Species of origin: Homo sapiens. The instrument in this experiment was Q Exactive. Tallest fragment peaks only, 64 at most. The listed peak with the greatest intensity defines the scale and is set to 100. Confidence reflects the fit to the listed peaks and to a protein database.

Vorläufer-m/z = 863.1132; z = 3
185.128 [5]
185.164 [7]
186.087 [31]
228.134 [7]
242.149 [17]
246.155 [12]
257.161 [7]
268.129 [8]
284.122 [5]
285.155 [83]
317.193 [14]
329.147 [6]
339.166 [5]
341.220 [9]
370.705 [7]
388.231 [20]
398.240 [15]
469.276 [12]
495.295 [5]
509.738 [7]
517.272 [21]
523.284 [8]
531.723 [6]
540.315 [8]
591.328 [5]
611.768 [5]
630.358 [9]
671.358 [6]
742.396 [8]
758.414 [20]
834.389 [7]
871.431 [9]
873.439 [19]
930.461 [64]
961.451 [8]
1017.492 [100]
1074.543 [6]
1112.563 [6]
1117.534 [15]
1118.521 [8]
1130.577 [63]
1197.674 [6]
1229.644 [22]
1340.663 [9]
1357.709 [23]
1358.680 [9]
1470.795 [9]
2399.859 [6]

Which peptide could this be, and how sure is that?
NAVLAAMAEM(+15.99)VLQVLSGDQLEAAAR
Chance of being right: 0.99
Close rivals: n/a

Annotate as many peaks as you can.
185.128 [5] internal LA
185.164 [7] unassigned
186.087 [31] b2
228.134 [7] internal QV
242.149 [17] internal LQ
246.155 [12] y2
257.161 [7] a3
268.129 [8] b3-NH3
284.122 [5] unassigned
285.155 [83] b3
317.193 [14] y3
329.147 [6] unassigned
339.166 [5] unassigned
341.220 [9] internal VLQ
370.705 [7] y7-H2O++
388.231 [20] y4
398.240 [15] b4
469.276 [12] b5
495.295 [5] unassigned
509.738 [7] unassigned
517.272 [21] y5
523.284 [8] b6-NH3
531.723 [6] unassigned
540.315 [8] b6
591.328 [5] unassigned
611.768 [5] unassigned
630.358 [9] y6
671.358 [6] b7
742.396 [8] b8
758.414 [20] y7
834.389 [7] unassigned
871.431 [9] b9
873.439 [19] y8
930.461 [64] y9
961.451 [8] unassigned
1017.492 [100] y10
1074.543 [6] unassigned
1112.563 [6] y11-H2O
1117.534 [15] b11
1118.521 [8] b11 iso1
1130.577 [63] y11
1197.674 [6] unassigned
1229.644 [22] y12
1340.663 [9] b13-H2O
1357.709 [23] y13
1358.680 [9] b13
1470.795 [9] y14
2399.859 [6] unassigned

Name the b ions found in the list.
b2, b3, b4, b5, b6, b7, b8, b9, b11 and b13.

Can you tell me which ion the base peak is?
m/z 1017.492 is due to y10, that is, the last 10 residues (SGDQLEAAAR), charge 1+.